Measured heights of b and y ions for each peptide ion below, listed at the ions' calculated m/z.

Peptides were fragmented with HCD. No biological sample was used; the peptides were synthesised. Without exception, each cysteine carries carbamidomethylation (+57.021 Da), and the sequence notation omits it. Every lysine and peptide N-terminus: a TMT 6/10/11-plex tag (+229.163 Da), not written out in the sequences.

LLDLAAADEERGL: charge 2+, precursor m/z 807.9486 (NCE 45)
132.102	6	y1+
189.123	10	y2+
343.254	79	b1+
345.224	38	y3+
456.338	20	b2+
474.267	33	y4+
571.365	100	b3+
603.310	34	y5+
684.449	30	b4+
718.337	3	y6+
755.486	26	b5+
789.374	3	y7+
826.524	10	b6+
860.411	3	y8+
897.561	2	b7+
931.448	12	y9+
1012.588	5	b8+
1044.532	15	y10+
1159.559	4	y11+
1272.643	3	y12+

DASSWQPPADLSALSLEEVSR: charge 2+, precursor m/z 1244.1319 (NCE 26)
776.378	14	b5+
904.436	100	b6+
1203.658	29	y11+
1284.606	14	b10+
1583.828	29	y15+

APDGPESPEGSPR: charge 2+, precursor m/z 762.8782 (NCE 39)
175.119	8	y1+
272.172	14	y2+
301.207	90	b1+
359.204	4	y3+
398.260	2	b2+
416.225	42	y4+
513.287	76	b3+
545.268	1	y5+
570.308	12	b4+
612.778	6	y12++
642.321	16	y6+
729.353	30	y7+
796.404	13	b6+
858.395	2	y8+
883.436	14	b7+
955.448	8	y9+
1012.469	100	y10+
1109.531	6	b9+
1127.496	7	y11+
1166.553	2	b10+
1224.549	40	y12+
1253.585	3	b11+

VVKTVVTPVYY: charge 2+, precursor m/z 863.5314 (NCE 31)
182.081	2	y1+
329.239	5	b1+
345.145	19	y2+
428.307	3	b2+
493.344	29	b5++
541.266	13	y4+
542.878	44	b6++
593.402	100	b7++
641.929	8	b8++
642.313	4	y5+
691.463	78	b9++
772.994	20	b10++
785.565	5	b3+
886.613	7	b4+
985.681	13	b5+
1084.749	20	b6+
1185.797	23	b7+
1298.756	1	y9+
1381.918	5	b9+
1397.824	1	y10+

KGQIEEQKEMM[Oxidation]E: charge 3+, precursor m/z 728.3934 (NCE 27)
148.060	6	y1+
294.218	14	b1++
295.096	42	y2+
322.728	8	b2++
386.758	54	b3++
426.136	14	y3+
443.300	58	b4++
507.821	92	b5++
572.342	100	b6++
636.372	56	b7++
772.508	10	b3+
815.001	32	b8++
879.522	30	b9++
885.592	8	b4+
912.437	18	y5+
945.042	28	b10++
1040.495	16	y6+
1169.538	16	y7+
1298.581	10	y8+

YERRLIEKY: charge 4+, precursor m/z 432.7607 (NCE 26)
182.081	47	y1+
278.831	20	b4+++
316.526	8	b5+++
397.235	42	b7+++
402.922	100	y7+++
474.285	14	b5++
516.320	12	b8+++
525.829	17	y6++
539.339	81	y2+
595.348	10	b7++
668.382	22	y3+
781.466	8	y4+
894.550	8	y5+

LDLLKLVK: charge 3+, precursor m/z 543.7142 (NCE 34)
343.254	11	b1+
376.276	22	y1+
458.281	44	b2+
473.347	11	y4++
475.344	11	y2+
521.357	22	b5++
529.889	22	y5++
577.899	22	b6++
586.431	100	y6++
588.428	11	y3+
627.433	22	b7++
643.944	44	y7++

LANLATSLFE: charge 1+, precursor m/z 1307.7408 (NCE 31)
295.129	4	y2+
343.254	34	b1+
414.291	34	b2+
528.334	70	b3+
641.418	86	b4+
712.456	100	b5+
813.503	60	b6+
900.535	59	b7+
1013.619	37	b8+
1160.688	22	b9+

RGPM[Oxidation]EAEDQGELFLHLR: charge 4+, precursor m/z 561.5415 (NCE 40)
175.119	77	y1+
193.639	1	b1++
213.135	28	y3++
222.150	1	b2++
269.677	7	y4++
288.203	32	y2+
343.211	8	y5++
344.194	5	b4++
386.271	7	b1+
399.753	1	y6++
408.715	13	b5++
425.262	69	y3+
443.293	3	b2+
444.234	17	b6++
508.755	35	b7++
538.346	80	y4+
566.269	100	b8++
630.298	21	b9++
658.809	35	b10++
685.414	95	y5+
723.330	40	b11++
779.872	3	b12++
798.498	44	y6+
816.424	3	b5+
927.541	9	y7+
984.562	13	y8+
1131.530	4	b8+
1445.653	1	b11+

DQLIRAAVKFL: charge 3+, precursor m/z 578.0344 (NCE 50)
132.102	2	y1+
279.170	4	y2+
345.197	62	b1+
428.266	11	b5++
463.785	3	b6++
473.256	100	b2+
499.303	8	b7++
548.837	4	b8++
586.340	73	b3+
636.428	18	y3+
694.453	4	y10++
699.424	19	b4+
735.497	7	y4+
806.534	5	y5+
855.525	2	b5+
877.571	6	y6+
1096.668	3	b8+

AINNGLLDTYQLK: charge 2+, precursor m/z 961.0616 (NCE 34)
301.207	85	b1+
376.276	100	y1+
414.291	69	b2+
489.360	54	y2+
528.334	39	b3+
617.418	34	y3+
642.377	25	b4+
699.399	26	b5+
780.482	20	y4+
812.483	39	b6+
881.529	69	y5+
925.567	25	b7+
996.556	29	y6+
1040.594	51	b8+
1109.640	21	y7+
1141.641	8	b9+
1222.724	4	y8+
1279.746	13	y9+
1304.705	7	b10+
1393.789	7	y10+
1432.763	10	b11+
1507.832	11	y11+
1545.847	6	b12+
1620.916	5	y12+

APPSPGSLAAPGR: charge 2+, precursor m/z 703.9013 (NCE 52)
175.119	91	y1+
232.140	7	y2+
301.207	100	b1+
329.193	88	y3+
400.230	40	y4+
413.233	3	y9++
471.267	51	y5+
582.345	48	b4+
584.352	19	y6+
671.383	19	y7+
728.405	42	y8+
736.419	6	b6+
823.451	7	b7+
825.458	31	y9+
912.490	12	y10+
1009.543	13	y11+
1106.595	7	y12+